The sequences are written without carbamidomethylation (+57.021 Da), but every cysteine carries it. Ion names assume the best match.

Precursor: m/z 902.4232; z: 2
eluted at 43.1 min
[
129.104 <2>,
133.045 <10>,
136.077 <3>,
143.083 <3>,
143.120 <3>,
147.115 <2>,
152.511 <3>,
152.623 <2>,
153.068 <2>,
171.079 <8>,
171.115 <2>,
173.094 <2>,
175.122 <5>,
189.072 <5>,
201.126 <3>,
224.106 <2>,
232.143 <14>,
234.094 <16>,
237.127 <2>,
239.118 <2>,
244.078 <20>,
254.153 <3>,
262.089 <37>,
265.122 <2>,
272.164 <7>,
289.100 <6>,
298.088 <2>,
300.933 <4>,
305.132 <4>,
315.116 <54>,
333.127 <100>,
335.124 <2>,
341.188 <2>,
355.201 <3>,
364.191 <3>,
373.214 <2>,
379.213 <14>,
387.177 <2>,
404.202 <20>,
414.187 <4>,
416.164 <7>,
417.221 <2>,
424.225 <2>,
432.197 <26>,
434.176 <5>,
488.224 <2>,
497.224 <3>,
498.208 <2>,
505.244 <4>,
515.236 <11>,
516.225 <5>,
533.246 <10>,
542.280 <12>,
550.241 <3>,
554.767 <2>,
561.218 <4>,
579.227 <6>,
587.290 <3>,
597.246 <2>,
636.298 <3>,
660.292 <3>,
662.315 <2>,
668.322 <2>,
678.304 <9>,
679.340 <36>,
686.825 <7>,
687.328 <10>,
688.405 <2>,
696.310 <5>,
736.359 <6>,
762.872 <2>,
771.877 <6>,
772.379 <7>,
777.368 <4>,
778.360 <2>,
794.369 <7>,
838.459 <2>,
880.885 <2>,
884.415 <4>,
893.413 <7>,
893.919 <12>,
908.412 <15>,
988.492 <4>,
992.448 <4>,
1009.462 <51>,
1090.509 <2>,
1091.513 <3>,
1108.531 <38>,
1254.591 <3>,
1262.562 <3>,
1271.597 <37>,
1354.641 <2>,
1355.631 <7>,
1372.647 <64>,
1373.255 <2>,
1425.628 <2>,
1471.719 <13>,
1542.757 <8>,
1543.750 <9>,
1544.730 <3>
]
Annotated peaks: 175.122 is y1 +R | 232.143 is y2 +G | 379.213 is y3 +F | 542.280 is y4 +Y | 679.340 is y5 +H | 794.369 is y6 +D | 908.412 is y7 +N | 1009.462 is y8 +T | 1108.531 is y9 +V | 554.767 is y9++ | 1271.597 is y10 +Y | 636.298 is y10++ | 1372.647 is y11 +T | 686.825 is y11++ | 1471.719 is y12 +V | 736.359 is y12++ | 1542.757 is y13 +A | 771.877 is y13++ | 262.089 is b2 +CT | 333.127 is b3 +A | 432.197 is b4 +V | 533.246 is b5 +T | 696.310 is b6 +Y | 1262.562 is b11 | 1425.628 is b12 +Y | 662.315 is y5-NH3 | 1091.513 is y9-NH3 | 1354.641 is y11-H2O | 762.872 is y13-H2O++ | 244.078 is b2-H2O | 315.116 is b3-H2O | 414.187 is b4-H2O | 515.236 is b5-H2O | 678.304 is b6-H2O | 777.368 is b7-H2O | 133.045 is a1 | 234.094 is a2 | 305.132 is a3 | 404.202 is a4 | 893.413 is precursor-H2O++ | 143.120 is internal AV-CO | 171.115 is internal AV | 173.094 is internal TA | 201.126 is internal VT | 237.127 is internal TY-CO | 254.153 is internal TAV-H2O | 265.122 is internal TY | 272.164 is internal TAV | 364.191 is internal VTY | 373.214 is internal TAVT | 416.164 is internal DHY | 136.077 is imm Y | 687.328 is y11++ M+1 | 772.379 is y13++ M+1 | 893.919 is precursor-H2O++ M+1 | 1543.750 is y13 M+1
ID: CTAVTYVTNDHYFGR
ID confidence: 99%
Modified residues: only the fixed ones | Molecular formula: C79H114N22O25S | Theoretical neutral mass: 1802.8046 Da | Intensity explained: 85% | Backbone bonds with an ion: 13 of 14 | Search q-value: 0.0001 | Organism: Carnobacterium maltaromaticum | Neutral mass: 1802.832 Da | Stretches of unproven order: C1-T2

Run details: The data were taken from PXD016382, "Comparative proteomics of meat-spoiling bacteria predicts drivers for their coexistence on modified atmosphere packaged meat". The sample: material: bacterial cells; medium: meat simulation medium; time: exponential growth phase. The digest was prepared with trypsin. Run on Q Exactive HF-X, fragmented with HCD.